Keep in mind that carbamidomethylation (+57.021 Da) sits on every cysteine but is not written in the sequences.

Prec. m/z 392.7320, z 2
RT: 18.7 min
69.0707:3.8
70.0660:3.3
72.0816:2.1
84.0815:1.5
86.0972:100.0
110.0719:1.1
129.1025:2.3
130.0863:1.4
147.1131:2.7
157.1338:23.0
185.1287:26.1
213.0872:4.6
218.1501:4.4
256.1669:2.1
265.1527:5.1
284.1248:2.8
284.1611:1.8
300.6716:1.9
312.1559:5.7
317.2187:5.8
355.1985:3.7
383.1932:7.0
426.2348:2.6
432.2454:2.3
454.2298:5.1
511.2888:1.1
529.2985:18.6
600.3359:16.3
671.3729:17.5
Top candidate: IAAPDVAK - secure
Modified residues: none
Molecular formula: C35H61N9O11
Monoisotopic mass: 783.4491 Da
Backbone bonds with an ion: 7 of 7
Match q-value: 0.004
What each peak is: 70.0660 is imm P, 72.0816 is imm V, 84.0815 is imm K-NH3, 86.0972 is imm L/I, 129.1025 is y1-H2O, 130.0863 is y1-NH3, 147.1131 is y1, 157.1338 is a2, 185.1287 is b2, 213.0872 is internal PD, 218.1501 is y2, 256.1669 is b3, 265.1527 is y5^2, 284.1248 is internal APD, 300.6716 is y6^2, 312.1559 is internal PDV, 317.2187 is y3, 383.1932 is internal APDV, 432.2454 is y4, 511.2888 is y5-H2O, 529.2985 is y5, 600.3359 is y6, 671.3729 is y7

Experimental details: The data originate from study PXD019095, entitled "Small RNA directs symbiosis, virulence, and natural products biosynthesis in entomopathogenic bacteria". Organism of origin: Photorhabdus laumondii. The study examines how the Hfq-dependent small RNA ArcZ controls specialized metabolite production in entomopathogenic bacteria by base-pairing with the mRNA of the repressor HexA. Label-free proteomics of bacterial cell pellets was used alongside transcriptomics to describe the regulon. Cell pellets lysed in deoxycholate buffer, reduced with TCEP, alkylated with chloroacetamide, trypsin digested, desalted on C18 spin columns; nanoLC C18 30 min gradient on Q Exactive Plus, label-free quantification. The protease used was trypsin.